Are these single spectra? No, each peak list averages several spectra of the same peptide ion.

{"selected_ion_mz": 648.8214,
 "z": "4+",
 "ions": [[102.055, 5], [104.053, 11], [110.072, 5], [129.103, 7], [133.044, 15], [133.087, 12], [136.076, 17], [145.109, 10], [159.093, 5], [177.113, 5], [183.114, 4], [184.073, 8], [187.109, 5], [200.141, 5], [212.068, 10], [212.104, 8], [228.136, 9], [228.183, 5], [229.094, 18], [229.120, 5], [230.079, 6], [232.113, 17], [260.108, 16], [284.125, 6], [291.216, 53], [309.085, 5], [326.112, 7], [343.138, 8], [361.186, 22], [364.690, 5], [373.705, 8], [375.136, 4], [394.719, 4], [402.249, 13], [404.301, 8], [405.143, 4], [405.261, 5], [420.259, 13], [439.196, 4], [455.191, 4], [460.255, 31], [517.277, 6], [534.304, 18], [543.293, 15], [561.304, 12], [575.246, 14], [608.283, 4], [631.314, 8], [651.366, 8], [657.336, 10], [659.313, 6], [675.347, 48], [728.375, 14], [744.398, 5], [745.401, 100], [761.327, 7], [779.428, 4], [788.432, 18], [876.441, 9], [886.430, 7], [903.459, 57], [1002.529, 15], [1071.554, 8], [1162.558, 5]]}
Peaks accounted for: immonium E 102.055; immonium M 104.053; immonium C(cam) 133.044; cleaved tag 145.109; int. NL-CO 200.141; int. PN 212.104; int. NL 228.136; int. NN 229.094; int. LD 229.120; int. VC[+57.0215]-CO 232.113; int. VC[+57.0215] 260.108; y1+ 291.216; int. NNN 343.138; b2+ 361.186; y5-NH3++ 364.690; int. DVC[+57.0215] 375.136; y2-H2O+ 402.249; y2+ 420.259; int. PNNE 455.191; b3+ 460.255; y3-NH3+ 517.277; y3+ 534.304; b4-H2O+ 543.293; b4+ 561.304; b5-H2O+ 657.336; b5+ 675.347; y5-NH3+ 728.375; y5+ 745.401; b6+ 788.432; y6+ 876.441; b7-NH3+ 886.430; b7+ 903.459; b8+ 1002.529; b9+ 1162.558
Call: [+144.1021]-TDVTNLDVC[+57.0215]VLNNNMPNNEK[+144.1021]
P(correct): 0.99
Order not shown by the fragments: T1-D2, V10-N14, P16-N17

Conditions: Biological source: Plasmodium falciparum. Fragmentation = HCD.